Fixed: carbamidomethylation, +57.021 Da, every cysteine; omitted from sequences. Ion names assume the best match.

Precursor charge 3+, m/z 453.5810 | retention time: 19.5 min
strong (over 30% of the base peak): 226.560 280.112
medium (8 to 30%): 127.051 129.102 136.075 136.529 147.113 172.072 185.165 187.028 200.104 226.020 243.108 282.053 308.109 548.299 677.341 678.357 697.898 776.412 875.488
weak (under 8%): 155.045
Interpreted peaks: 147.113 -> y1 +K; 548.299 -> y5; 677.341 -> y6 +E; 776.412 -> y7 +V; 875.488 -> y8 +V; 172.072 -> b2 +GN; 243.108 -> b3 +A; 129.102 -> y1-H2O; 155.045 -> b2-NH3
Top candidate: GNAQIVVEDSAKK, 99%
Mods: none
Elemental formula: C57H99N17O21
Precursor mass error: +0.8 ppm
Share of listed intensity explained: 36%
Cleavages seen: 7 of 12
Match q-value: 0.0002
Source protein: EF-hand domain-containing protein (SAMN02745226_01306, A0A1M7SVZ7)
Position in protein: 90-102
Taxon: Fervidobacterium gondwanense
Order not shown by the fragments: G1-N2, Q4-I5, D9-K12

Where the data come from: Sample species: Fervidobacterium gondwanense DSM 13020. Protein digestion was performed with trypsin. Source instrument: Orbitrap Exploris 480.